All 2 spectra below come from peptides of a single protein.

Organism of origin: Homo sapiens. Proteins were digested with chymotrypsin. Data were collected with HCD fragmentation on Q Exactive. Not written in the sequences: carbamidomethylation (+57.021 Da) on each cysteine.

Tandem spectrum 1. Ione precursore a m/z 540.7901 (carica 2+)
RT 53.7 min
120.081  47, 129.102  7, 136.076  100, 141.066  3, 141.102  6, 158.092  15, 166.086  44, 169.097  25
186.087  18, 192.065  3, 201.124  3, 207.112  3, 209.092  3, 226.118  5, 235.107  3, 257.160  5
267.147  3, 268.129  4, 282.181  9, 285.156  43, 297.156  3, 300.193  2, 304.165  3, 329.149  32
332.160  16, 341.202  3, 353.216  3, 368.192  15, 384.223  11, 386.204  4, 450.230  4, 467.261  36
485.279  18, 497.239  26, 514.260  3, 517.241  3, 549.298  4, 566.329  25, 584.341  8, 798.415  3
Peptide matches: {"NAVVTVPAYF": "almost certain, 99%"}
Peak annotations: Imm-F 120.081 | Imm-Y 136.076 | PA-CO internal 141.102 | a2 158.092 | y1 166.086 | PA internal 169.097 | b2 186.087 | VT internal 201.124 | AY-CO internal 207.112 | AY internal 235.107 | a3 257.160 | b3-H2O 267.147 | b3-NH3 268.129 | VVT-H2O internal 282.181 | b3 285.156 | VVT internal 300.193 | y2 329.149 | PAY internal 332.160 | b4 384.223 | b5-H2O 467.261 | y4 497.239 | b6-H2O 566.329 | b6 584.341

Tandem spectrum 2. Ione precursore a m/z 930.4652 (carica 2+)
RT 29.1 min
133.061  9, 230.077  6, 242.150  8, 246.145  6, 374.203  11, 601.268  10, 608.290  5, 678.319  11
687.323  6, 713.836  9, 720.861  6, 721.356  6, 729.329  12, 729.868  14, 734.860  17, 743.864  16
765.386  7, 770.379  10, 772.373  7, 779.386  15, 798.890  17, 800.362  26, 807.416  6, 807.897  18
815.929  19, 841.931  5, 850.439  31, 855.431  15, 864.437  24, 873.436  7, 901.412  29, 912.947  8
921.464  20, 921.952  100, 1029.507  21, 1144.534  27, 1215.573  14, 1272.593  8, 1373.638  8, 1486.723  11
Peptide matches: {"NDSQRQATKDAGTIAGLN": "almost certain, 99%"}
Peak annotations: y1 133.061 | b2 230.077 | IAG internal 242.150 | y2 246.145 | y4 374.203 | b5 601.268 | b11 2+ 608.290 | b13-H2O 2+ 678.319 | b13 2+ 687.323 | b6 729.329 | b14-H2O 2+ 734.860 | b14 2+ 743.864 | b15-H2O 2+ 770.379 | a7 772.373 | b15 2+ 779.386 | b16-H2O 2+ 798.890 | b7 800.362 | y16-NH3 2+ 807.416 | b16 2+ 807.897 | y16 2+ 815.929 | b17-H2O 2+ 855.431 | b17 2+ 864.437 | y17 2+ 873.436 | b8 901.412 | prec-H2O 2+ 921.464 | prec-NH3 2+ 921.952 | b9 1029.507 | b10 1144.534 | b11 1215.573 | b12 1272.593 | b13 1373.638 | b14 1486.723

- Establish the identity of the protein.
  Heat shock cognate 71 kDa protein (HSPA8, P11142).

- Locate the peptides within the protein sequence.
  NAVVTVPAYF (141-150), NDSQRQATKDAGTIAGLN (151-168).

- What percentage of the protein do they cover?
  4%, that is 28 of 646 residues.